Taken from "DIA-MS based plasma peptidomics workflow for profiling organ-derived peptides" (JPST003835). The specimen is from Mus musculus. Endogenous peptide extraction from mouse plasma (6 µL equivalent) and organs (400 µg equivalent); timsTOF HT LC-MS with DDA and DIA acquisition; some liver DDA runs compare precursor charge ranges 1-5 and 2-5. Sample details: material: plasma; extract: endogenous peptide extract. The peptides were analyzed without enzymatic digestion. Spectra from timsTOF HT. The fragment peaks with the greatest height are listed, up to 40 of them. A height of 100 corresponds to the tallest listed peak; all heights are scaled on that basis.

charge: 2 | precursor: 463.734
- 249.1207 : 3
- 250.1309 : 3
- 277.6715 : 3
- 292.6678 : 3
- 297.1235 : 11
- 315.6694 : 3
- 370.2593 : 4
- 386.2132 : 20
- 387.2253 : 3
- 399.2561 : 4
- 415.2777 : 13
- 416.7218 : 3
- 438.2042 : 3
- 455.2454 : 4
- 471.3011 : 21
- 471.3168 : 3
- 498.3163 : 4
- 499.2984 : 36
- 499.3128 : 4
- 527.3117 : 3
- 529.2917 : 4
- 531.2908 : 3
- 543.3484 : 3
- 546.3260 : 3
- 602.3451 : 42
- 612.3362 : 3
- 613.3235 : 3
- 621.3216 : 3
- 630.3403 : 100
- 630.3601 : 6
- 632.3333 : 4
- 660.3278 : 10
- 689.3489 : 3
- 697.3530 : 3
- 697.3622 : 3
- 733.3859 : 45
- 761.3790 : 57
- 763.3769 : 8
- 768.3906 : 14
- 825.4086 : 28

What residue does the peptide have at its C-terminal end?
Phenylalanine, F.

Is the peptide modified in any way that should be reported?
Negative.

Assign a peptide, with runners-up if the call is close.
TGARIMMF
Estimated confidence: 99%

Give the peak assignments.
[(297.1235, "y2+ +MF"), (697.3530, "y5+ +RIM"), (768.3906, "y6+ +A"), (825.4086, "y7+ +G"), (386.2132, "b4+"), (499.2984, "b5+ +I"), (630.3403, "b6+ +M"), (315.6694, "b6++"), (761.3790, "b7+ +M"), (612.3362, "b6-H2O+"), (471.3011, "a5+"), (602.3451, "a6+"), (733.3859, "a7+")]